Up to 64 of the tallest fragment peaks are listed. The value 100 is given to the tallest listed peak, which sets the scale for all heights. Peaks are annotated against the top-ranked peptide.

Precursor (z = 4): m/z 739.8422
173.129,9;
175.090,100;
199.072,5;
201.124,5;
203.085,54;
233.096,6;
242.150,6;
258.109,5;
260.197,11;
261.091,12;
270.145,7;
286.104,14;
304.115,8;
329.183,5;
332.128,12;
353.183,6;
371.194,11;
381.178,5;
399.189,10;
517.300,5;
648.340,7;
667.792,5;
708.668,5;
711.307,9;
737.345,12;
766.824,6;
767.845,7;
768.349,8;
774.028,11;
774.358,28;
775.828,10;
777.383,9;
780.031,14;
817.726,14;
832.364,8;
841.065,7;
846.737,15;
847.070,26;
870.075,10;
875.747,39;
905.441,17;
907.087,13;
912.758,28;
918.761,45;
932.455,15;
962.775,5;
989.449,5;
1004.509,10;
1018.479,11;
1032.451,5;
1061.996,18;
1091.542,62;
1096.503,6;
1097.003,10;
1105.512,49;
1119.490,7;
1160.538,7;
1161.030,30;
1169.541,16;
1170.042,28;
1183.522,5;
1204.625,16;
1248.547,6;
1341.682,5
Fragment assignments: 260.197: y2 +LK; 517.300: y4 +QE; 648.340: y5 +M; 777.383: y6 +E; 905.441: y7 +Q; 1004.509: y8 +V; 1091.542: y9 +S; 1204.625: y10 +I; 1341.682: y11 +H; 932.455: y15^2+; 1018.479: y17^2+ +GD; 1061.996: y18^2+ +S; 1105.512: y19^2+ +S; 737.345: y19^3+; 1169.541: y20^2+ +Q; 780.031: y20^3+; 817.726: y21^3+ +I; 846.737: y22^3+ +S; 875.747: y23^3+ +S; 918.761: y24^3+ +E; 203.085: b2 +AM; 332.128: b3 +E; 1096.503: y19-18^2+; 1097.003: y19-17^2+; 1160.538: y20-18^2+; 1161.030: y20-17^2+; 175.090: a2; 173.129: internal SI-28; 201.124: internal SI; 233.096: internal ME-28; 242.150: internal IQ; 258.109: internal QE; 261.091: internal ME; 286.104: internal ESS-18; 304.115: internal ESS; 329.183: internal SIQ; 353.183: internal QEL-18; 371.194: internal QEL; 847.070: y22^3+ M+1; 1170.042: y20^2+ M+1
Proposed peptide: AMESSIQSSGDHQEQHISVQEMQELK
Estimated confidence: secure
Other contenders: none found
PTMs: none; Theoretical neutral mass: 2955.3338 Da; Precursor error: +2.0 ppm; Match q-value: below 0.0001; Observed mass: 2955.340 Da; Residues whose order the peaks leave open: A1-M2, G10-D11, H12-Q15, Q23-E24, L25-K26

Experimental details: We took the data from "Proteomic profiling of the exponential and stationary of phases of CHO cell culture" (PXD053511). Sample organism: Cricetulus griseus. Conditions of this sample: strain: CHO-K1GS (non-antibody producing); material: cell pellet; medium: CD FortiCHO with 4 mM L-glutamine; treatment: cycloheximide before harvest; dose: 100 µg/ml for 5 min; time: 96 h (exponential phase). The peptides come from proteins digested with trypsin. Data were collected with HCD fragmentation on Orbitrap Eclipse.